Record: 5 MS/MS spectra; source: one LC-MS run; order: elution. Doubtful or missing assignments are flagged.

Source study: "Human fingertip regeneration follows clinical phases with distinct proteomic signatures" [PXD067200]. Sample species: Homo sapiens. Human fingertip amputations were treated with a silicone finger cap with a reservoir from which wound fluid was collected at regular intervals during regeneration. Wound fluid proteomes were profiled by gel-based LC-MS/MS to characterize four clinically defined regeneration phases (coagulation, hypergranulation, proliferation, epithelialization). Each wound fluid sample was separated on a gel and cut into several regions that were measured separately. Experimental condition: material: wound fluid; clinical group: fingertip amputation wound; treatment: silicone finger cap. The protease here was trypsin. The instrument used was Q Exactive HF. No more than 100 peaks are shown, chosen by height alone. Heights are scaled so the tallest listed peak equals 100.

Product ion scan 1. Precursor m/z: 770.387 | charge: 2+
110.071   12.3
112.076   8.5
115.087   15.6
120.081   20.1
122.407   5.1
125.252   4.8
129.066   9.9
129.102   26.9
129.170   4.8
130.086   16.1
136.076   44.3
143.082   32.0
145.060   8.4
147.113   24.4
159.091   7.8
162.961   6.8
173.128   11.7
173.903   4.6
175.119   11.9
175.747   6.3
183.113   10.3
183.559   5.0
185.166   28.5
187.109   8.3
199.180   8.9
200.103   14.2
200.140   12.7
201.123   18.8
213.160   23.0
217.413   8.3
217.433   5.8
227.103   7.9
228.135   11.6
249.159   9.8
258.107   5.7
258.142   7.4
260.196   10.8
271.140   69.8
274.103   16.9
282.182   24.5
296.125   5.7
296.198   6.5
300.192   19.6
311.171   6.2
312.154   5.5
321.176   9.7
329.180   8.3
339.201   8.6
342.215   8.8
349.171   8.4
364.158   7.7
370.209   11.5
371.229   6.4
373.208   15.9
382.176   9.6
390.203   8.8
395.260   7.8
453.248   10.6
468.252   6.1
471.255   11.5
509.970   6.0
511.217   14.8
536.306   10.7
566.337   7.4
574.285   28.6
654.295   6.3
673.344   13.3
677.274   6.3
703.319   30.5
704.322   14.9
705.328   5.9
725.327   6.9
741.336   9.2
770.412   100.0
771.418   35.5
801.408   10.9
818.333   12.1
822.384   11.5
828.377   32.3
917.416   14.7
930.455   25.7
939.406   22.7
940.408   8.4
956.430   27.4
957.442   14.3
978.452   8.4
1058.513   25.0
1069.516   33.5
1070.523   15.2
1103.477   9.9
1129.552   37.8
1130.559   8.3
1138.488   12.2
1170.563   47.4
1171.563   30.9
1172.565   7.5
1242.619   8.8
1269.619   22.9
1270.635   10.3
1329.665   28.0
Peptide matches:
1. AAQVTIQSS(+27.99)GTFSSK [40%]
2. AAQVTIQSSGT(+27.99)FSSK [30%]
3. AAQVTIQSSGTFS(+27.99)SK [5%]
4. AAQVTIQSSGTFSS(+27.99)K [5%]
5. something else [20%]
The doubt is over which residue is modified.
Protein match: Alpha-2-macroglobulin (A2M, P01023)
Organism: Homo sapiens
Assignments (top candidate): a2+ at 115.087 | imm. F at 120.081 | y1-H2O+ at 129.102 | y1-NH3+ at 130.086 | b2+ at 143.082 | y1+ at 147.113 | b3+ at 271.140 | int(S(+27.99)GT) at 274.103 | int(QVT-H2O) at 311.171 | y3+ at 321.176 | int(QVT) at 329.180 | a4+ at 342.215 | b4+ at 370.209 | b5-H2O+ at 453.248 | y4+ at 468.252 | b5+ at 471.255 | b6-H2O+ at 566.337 | y7+ at 741.336 | y8+ at 828.377 | y9-NH3+ at 939.406 | y9-NH3+ isotope at 940.408 | y9+ at 956.430 | y10+ at 1069.516 | y10+ isotope at 1070.523 | y11+ at 1170.563 | y11+ isotope at 1171.563 | y11+ 2nd isotope at 1172.565 | y12+ at 1269.619

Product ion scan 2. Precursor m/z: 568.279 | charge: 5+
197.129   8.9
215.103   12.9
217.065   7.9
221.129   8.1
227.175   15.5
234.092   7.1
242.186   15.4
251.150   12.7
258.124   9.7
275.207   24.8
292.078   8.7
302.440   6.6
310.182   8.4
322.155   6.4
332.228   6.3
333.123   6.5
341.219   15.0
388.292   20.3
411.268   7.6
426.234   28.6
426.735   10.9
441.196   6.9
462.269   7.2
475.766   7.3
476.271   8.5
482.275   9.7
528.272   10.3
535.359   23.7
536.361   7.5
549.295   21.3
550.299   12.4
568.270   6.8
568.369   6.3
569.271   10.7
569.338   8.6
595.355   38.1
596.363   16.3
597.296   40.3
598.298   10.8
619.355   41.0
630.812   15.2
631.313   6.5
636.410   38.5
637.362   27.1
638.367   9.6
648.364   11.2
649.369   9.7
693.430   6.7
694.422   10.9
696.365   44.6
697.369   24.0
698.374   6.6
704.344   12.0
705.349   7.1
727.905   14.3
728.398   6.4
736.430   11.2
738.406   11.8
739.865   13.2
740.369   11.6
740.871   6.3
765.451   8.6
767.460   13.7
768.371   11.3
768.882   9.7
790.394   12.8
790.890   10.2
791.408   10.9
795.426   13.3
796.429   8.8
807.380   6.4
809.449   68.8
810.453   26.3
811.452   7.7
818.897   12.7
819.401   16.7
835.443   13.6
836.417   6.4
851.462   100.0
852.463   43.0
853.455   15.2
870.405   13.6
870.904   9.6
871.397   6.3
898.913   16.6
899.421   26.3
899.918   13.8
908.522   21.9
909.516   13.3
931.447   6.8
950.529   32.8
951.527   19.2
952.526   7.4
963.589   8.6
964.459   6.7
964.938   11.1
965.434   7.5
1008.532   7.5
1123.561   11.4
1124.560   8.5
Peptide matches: unassigned

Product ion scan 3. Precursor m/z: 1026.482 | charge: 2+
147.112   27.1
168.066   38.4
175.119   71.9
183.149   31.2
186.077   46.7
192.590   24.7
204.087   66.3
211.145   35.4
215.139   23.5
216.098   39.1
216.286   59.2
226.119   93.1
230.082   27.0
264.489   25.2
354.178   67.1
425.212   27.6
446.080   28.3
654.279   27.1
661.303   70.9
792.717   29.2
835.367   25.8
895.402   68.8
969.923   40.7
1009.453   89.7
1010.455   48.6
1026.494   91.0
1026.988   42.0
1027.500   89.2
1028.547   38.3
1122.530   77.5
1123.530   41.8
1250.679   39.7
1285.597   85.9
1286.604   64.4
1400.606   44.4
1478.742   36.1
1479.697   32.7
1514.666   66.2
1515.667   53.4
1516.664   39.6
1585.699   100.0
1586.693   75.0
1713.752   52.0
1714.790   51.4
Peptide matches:
1. LPQQANDYLNSFNWE(+57.02)R [70%]
2. something else [30%]
Assignments: y1+ at 175.119 | a2+ at 183.149 | b2+ at 211.145 | int(PQ) at 226.119 | int(PQQ) at 354.178 | int(PQQA) at 425.212 | int(PQQAND) at 654.279 | y4+ at 661.303 | y6+ at 895.402 | y15++ at 969.923 | y7+ at 1009.453 | y7+ isotope at 1010.455 | y8+ at 1122.530 | y8+ isotope at 1123.530 | y9+ at 1285.597 | y9+ isotope at 1286.604 | y10+ at 1400.606 | y11+ at 1514.666 | y11+ isotope at 1515.667 | y11+ 2nd isotope at 1516.664 | y12+ at 1585.699 | y12+ isotope at 1586.693 | y13+ at 1713.752

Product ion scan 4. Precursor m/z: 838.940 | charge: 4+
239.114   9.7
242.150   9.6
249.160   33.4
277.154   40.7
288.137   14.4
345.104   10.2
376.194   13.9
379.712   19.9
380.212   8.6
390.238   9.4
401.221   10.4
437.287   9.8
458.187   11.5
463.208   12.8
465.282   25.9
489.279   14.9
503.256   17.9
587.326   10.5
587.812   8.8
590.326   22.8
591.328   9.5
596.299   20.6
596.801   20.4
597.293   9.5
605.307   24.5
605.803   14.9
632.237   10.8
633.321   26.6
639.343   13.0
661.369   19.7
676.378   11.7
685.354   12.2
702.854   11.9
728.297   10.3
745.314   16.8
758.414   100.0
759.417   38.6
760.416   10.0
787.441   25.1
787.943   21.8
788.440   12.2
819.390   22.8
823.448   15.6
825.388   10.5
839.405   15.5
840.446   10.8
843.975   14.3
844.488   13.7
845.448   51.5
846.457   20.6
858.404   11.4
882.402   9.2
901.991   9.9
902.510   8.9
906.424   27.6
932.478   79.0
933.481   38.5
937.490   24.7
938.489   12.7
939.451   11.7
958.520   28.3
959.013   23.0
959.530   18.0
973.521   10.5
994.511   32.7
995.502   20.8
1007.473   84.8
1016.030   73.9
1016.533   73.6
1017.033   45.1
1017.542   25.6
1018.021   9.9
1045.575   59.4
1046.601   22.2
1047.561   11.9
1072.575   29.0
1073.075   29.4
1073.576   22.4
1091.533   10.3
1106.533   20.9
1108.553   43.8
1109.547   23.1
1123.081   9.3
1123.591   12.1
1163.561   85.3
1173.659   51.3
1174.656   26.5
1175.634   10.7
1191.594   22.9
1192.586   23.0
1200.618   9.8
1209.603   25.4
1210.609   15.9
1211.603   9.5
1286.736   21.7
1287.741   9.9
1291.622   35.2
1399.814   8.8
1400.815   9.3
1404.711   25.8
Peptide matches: unassigned

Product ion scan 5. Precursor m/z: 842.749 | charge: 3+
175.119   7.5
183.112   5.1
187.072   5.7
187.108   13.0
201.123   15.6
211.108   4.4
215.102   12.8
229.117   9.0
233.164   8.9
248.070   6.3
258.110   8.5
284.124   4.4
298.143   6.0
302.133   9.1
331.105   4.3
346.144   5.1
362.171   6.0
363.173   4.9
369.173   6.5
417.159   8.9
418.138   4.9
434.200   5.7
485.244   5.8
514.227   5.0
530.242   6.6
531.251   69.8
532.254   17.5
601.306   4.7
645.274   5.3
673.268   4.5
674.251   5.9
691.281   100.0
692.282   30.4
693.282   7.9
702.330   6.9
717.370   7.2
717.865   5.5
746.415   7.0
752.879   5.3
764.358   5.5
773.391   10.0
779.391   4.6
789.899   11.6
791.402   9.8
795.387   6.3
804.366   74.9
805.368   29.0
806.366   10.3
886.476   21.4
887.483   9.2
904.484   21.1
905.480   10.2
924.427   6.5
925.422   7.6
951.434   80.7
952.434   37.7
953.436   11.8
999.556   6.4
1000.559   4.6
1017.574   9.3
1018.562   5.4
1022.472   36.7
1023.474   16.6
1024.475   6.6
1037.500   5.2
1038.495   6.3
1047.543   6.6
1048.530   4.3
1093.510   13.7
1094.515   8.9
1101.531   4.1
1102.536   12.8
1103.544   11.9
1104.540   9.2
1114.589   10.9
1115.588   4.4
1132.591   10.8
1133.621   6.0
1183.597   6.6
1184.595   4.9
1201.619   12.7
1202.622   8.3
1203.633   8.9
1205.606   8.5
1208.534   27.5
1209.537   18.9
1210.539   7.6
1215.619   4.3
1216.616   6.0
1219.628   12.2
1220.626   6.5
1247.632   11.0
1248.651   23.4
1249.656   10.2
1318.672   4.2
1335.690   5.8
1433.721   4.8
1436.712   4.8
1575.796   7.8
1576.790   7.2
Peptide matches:
1. EVGTPHGIILDSVDAAFIC(+57.02)PGSS(+27.99)R [65%]
2. EVGTPHGIILDSVDAAFIC(+57.02)PGS(+27.99)SR [25%]
The doubt is over which residue is modified.
Protein match: Hemopexin (HPX, P02790)
Organism: Homo sapiens
Assignments (top candidate): y1+ at 175.119 | int(DA) at 187.072 | int(SV) at 187.108 | a2+ at 201.123 | b2-H2O+ at 211.108 | int(VD) at 215.102 | b2+ at 229.117 | int(DAA) at 258.110 | int(DSV-H2O) at 284.124 | int(DSV) at 302.133 | y6++ at 346.144 | b4-H2O+ at 369.173 | int(DSVD) at 417.159 | y4+ at 434.200 | y5-NH3+ at 514.227 | y5+ at 531.251 | y5+ isotope at 532.254 | b12-H2O++ at 601.306 | y6-H2O+ at 673.268 | y6-NH3+ at 674.251 | y6+ at 691.281 | y6+ isotope at 692.282 | y6+ 2nd isotope at 693.282 | b14++ at 717.370 | b15++ at 752.879 | b8-H2O+ at 773.391 | b16-H2O++ at 779.391 | b8+ at 791.402 | y7+ at 804.366 | y7+ isotope at 805.368 | y7+ 2nd isotope at 806.366 | b9-H2O+ at 886.476 | b9-H2O+ isotope at 887.483 | b9+ at 904.484 | b9+ isotope at 905.480 | y8+ at 951.434 | y8+ isotope at 952.434 | y8+ 2nd isotope at 953.436 | b10-H2O+ at 999.556 | b10-H2O+ isotope at 1000.559 | b10+ at 1017.574 | y9+ at 1022.472 | y9+ isotope at 1023.474 | y9+ 2nd isotope at 1024.475 | y10+ at 1093.510 | y10+ isotope at 1094.515 | b11-H2O+ at 1114.589 | b11-H2O+ isotope at 1115.588 | b11+ at 1132.591 | b12-H2O+ at 1201.619 | b12-H2O+ isotope at 1202.622 | b12-H2O+ 2nd isotope at 1203.633 | y11+ at 1208.534 | y11+ isotope at 1209.537 | y11+ 2nd isotope at 1210.539 | b12+ at 1219.628 | b12+ isotope at 1220.626 | b14+ at 1433.721 | b16+ at 1575.796 | b16+ isotope at 1576.790